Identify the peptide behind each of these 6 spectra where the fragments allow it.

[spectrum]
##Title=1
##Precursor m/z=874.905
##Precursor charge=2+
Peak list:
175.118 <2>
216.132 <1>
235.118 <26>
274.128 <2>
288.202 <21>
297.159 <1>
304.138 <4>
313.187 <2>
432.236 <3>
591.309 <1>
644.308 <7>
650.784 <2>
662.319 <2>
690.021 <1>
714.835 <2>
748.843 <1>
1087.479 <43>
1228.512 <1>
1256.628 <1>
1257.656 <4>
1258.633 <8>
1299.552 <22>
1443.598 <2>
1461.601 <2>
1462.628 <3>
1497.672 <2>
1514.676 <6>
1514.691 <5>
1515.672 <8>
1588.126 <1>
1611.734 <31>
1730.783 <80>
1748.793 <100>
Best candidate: HPSKPDPSGECNPDLR
Confidence: good
Chemical formula: C72H113N23O26S
Monoisotopic mass: 1747.7948 Da
Intensity explained: 69%
From protein: Histone-binding protein RBBP4 (RBBP4, Q09028)
Location: 157-172
Organism: Homo sapiens
Order taken from the database: S3-K4, P5-D6, P7-D14
Peak identities: 175.118 y1+ | 288.202 y2+ | 1087.479 y10+ | 1299.552 y12+ | 1514.691 y14+ | 1611.734 y15+ | 235.118 b2+ | 662.319 b6+ | 1461.601 b14+ | 748.843 y14-H2O++ | 304.138 b3-H2O+ | 432.236 b4-H2O+ | 644.308 b6-H2O+ | 1443.598 b14-H2O+ | 1748.793 prec+ | 216.132 int. SK | 313.187 int. PSK

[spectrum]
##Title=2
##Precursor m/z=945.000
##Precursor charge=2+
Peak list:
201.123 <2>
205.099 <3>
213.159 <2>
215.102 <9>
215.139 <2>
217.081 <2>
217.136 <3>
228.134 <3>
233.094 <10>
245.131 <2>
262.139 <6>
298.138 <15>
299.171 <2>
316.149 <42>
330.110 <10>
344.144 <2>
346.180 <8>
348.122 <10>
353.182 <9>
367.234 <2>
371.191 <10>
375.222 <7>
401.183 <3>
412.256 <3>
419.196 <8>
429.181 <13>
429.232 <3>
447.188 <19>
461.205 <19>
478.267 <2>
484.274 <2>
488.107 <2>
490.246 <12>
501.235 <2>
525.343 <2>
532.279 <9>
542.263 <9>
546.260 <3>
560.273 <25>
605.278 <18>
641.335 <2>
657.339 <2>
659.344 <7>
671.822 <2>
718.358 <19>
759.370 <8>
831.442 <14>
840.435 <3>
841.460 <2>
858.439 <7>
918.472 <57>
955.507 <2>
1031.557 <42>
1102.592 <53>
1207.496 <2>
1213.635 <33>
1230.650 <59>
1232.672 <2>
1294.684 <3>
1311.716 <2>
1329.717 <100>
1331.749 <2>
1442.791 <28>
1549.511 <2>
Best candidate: VDTMIVQAISLLDDLDK
Confidence: firm
Chemical formula: C82H141N19O29S
Monoisotopic mass: 1887.9863 Da
Intensity explained: 92%
From protein: Nucleolar protein 58 (NOP58, Q9Y2X3)
Location: 158-174
Organism: Homo sapiens
Order taken from the database: V1-D2, D16-K17
Peak identities: 262.139 y2+ | 375.222 y3+ | 490.246 y4+ | 605.278 y5+ | 718.358 y6+ | 831.442 y7+ | 918.472 y8+ | 1031.557 y9+ | 1102.592 y10+ | 1230.650 y11+ | 1329.717 y12+ | 1442.791 y13+ | 215.102 b2+ | 316.149 b3+ | 447.188 b4+ | 560.273 b5+ | 659.344 b6+ | 858.439 b8+ | 1213.635 y11-NH3+ | 1311.716 y12-H2O+ | 298.138 b3-H2O+ | 429.181 b4-H2O+ | 542.263 b5-H2O+ | 641.335 b6-H2O+ | 840.435 b8-H2O+ | 419.196 a4+ | 532.279 a5+ | 201.123 int. IS | 205.099 int. TM-CO | 213.159 int. IV | 217.081 int. DT | 217.136 int. MI-CO | 228.134 int. VQ | 233.094 int. TM | 245.131 int. MI | 299.171 int. VQA | 330.110 int. DTM-H2O | 344.144 int. LDD | 346.180 int. TMI | 348.122 int. DTM | 412.256 int. IVQA | 429.232 int. SLLD | 461.205 int. DTMI

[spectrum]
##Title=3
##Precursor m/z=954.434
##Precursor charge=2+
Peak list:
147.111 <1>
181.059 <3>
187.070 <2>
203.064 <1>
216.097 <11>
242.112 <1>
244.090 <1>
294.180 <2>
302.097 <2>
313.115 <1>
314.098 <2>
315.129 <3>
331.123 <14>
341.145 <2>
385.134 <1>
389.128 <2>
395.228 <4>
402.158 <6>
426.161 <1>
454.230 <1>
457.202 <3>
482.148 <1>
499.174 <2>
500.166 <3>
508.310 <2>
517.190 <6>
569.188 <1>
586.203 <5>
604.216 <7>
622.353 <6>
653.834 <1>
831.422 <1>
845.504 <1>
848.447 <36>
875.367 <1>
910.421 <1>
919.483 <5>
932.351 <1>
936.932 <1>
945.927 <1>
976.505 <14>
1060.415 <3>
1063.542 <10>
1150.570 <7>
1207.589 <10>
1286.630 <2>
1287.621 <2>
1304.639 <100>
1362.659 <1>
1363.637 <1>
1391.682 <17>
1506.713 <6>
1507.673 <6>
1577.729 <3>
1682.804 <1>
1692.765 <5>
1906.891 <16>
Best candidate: SQDADSPGSSGAPENLTFK
Confidence: firm
Chemical formula: C79H122N22O33
Monoisotopic mass: 1906.8545 Da
Intensity explained: 89%
From protein: Afadin (AFDN, P55196)
Location: 1774-1792
Organism: Homo sapiens
Order taken from the database: S1-Q2, P13-E14
Peak identities: 147.111 y1+ | 294.180 y2+ | 395.228 y3+ | 508.310 y4+ | 622.353 y5+ | 848.447 y7+ | 919.483 y8+ | 976.505 y9+ | 1063.542 y10+ | 1150.570 y11+ | 1207.589 y12+ | 1304.639 y13+ | 1391.682 y14+ | 1506.713 y15+ | 1577.729 y16+ | 1692.765 y17+ | 216.097 b2+ | 331.123 b3+ | 402.158 b4+ | 517.190 b5+ | 604.216 b6+ | 932.351 b10+ | 1060.415 b12+ | 831.422 y7-NH3+ | 1286.630 y13-H2O+ | 1287.621 y13-NH3+ | 313.115 b3-H2O+ | 314.098 b3-NH3+ | 385.134 b4-NH3+ | 499.174 b5-H2O+ | 500.166 b5-NH3+ | 586.203 b6-H2O+ | 945.927 prec-NH3++ | 187.070 int. DA | 203.064 int. DS | 242.112 int. SPG | 244.090 int. QD | 302.097 int. DAD | 315.129 int. QDA | 341.145 int. PEN | 389.128 int. DADS | 454.230 int. PENL | 457.202 int. PGSSGA

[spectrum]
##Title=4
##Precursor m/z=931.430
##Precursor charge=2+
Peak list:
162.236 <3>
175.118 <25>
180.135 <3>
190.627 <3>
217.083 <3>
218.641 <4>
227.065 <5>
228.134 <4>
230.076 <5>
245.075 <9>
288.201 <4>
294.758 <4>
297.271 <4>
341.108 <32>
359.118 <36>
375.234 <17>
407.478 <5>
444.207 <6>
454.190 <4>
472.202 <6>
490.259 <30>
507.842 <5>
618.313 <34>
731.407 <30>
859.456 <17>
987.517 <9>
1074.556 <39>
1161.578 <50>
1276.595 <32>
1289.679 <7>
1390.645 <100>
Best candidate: EDNLNDSSQQLQDSLR
Confidence: firm
Chemical formula: C73H120N24O33
Monoisotopic mass: 1860.8450 Da
Intensity explained: 93%
From protein: ELKS/Rab6-interacting/CAST family member 1 (ERC1, Q8IUD2)
Location: 818-833
Organism: Homo sapiens
Order taken from the database: E1-D2
Peak identities: 175.118 y1+ | 288.201 y2+ | 375.234 y3+ | 490.259 y4+ | 618.313 y5+ | 731.407 y6+ | 859.456 y7+ | 987.517 y8+ | 1074.556 y9+ | 1161.578 y10+ | 1276.595 y11+ | 1390.645 y12+ | 245.075 b2+ | 359.118 b3+ | 472.202 b4+ | 227.065 b2-H2O+ | 341.108 b3-H2O+ | 454.190 b4-H2O+ | 217.083 a2+ | 444.207 a4+ | 228.134 int. NL | 230.076 int. DN

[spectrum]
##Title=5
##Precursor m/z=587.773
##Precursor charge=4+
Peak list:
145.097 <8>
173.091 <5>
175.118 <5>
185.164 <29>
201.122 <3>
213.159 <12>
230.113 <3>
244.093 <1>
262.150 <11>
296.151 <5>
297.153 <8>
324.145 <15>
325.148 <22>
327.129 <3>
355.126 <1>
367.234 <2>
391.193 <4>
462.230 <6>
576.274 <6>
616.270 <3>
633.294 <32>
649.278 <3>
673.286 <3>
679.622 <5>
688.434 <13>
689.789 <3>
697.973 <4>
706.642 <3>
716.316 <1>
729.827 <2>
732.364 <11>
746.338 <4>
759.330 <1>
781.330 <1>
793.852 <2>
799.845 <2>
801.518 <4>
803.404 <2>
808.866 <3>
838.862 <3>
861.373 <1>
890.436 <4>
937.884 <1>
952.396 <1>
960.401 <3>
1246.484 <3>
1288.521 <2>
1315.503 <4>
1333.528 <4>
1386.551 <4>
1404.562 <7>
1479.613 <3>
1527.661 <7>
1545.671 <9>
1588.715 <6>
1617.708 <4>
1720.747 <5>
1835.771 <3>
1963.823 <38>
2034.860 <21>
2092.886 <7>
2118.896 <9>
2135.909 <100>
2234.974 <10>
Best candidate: LVTSPCCIVTSTYGWTANM(+15.99)ER
Confidence: tentative
Peak identities: 175.118 y1+ | 2034.860 y18+ | 2135.909 y19+ | 2234.974 y20+ | 213.159 b2+ | 2118.896 y19-NH3+ | 185.164 a2+

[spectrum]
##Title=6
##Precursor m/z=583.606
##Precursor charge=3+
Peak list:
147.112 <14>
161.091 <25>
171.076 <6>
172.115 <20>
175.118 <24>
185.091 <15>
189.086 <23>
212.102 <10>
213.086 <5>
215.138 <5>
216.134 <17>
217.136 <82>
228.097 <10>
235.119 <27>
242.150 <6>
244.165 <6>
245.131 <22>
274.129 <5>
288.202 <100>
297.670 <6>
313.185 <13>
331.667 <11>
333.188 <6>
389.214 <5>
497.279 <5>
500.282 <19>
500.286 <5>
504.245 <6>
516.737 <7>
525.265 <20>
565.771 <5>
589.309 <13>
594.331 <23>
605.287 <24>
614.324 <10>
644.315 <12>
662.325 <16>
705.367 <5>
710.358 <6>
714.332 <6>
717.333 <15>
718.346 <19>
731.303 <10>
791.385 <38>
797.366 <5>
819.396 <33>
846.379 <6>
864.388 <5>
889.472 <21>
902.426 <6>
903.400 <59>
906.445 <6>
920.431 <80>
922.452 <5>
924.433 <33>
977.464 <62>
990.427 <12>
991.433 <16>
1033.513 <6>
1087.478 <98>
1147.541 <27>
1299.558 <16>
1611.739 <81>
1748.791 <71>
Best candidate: HPSKPDPSGECNPDLR
Confidence: firm
Chemical formula: C72H113N23O26S
Monoisotopic mass: 1747.7948 Da
Intensity explained: 46%
From protein: Histone-binding protein RBBP4 (RBBP4, Q09028)
Location: 157-172
Organism: Homo sapiens
Order taken from the database: P5-D6, P13-D14
Peak identities: 175.118 y1+ | 288.202 y2+ | 500.282 y4+ | 614.324 y5+ | 717.333 y6+ | 846.379 y7+ | 903.400 y8+ | 990.427 y9+ | 1087.478 y10+ | 1299.558 y12+ | 714.332 y13++ | 1611.739 y15+ | 235.119 b2+ | 662.325 b6+ | 331.667 b6++ | 516.737 b10++ | 731.303 b14++ | 797.366 y15-H2O++ | 644.315 b6-H2O+ | 1748.791 prec+ | 313.185 int. PSK | 525.265 int. PSKPD

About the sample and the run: Organism of origin: Homo sapiens. The digesting enzyme was trypsin. The instrument in this experiment was Q Exactive. Multiply charged fragments may be listed at their singly charged m/z, since the data were charge-deconvoluted.